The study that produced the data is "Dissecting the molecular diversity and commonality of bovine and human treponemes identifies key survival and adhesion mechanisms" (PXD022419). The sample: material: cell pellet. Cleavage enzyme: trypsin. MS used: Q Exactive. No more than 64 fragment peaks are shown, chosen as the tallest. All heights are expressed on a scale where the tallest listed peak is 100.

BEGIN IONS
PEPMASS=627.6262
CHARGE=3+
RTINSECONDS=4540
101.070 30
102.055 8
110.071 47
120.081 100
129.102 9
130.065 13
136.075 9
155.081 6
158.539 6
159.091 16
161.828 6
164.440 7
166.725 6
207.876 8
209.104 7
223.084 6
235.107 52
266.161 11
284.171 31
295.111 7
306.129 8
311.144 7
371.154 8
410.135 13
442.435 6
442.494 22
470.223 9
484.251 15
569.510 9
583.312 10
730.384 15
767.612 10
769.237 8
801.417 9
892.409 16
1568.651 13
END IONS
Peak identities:
101.070: immonium Q
102.055: immonium E
110.071: immonium H
120.081: immonium F
129.102: y1-H2O
159.091: immonium W
235.107: a2
266.161: y2-H2O
284.171: y2
295.111: int(FM[Oxidation])
410.135: b3
484.251: y4
583.312: y5
730.384: y6
801.417: y7
Proposed sequence: DFM[Oxidation]WADGIQAFVEAHK
How sure: 90%
Could also be: -
PTMs: oxidation on M3
Theoretical neutral mass: 1879.8563 Da
Mass error: +0.2 ppm
Cleavages seen: 6 of 15
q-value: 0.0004
Precursor neutral mass: 1879.857 Da
Order taken from the database: D1-M3, W4-Q9, E13-A14, H15-K16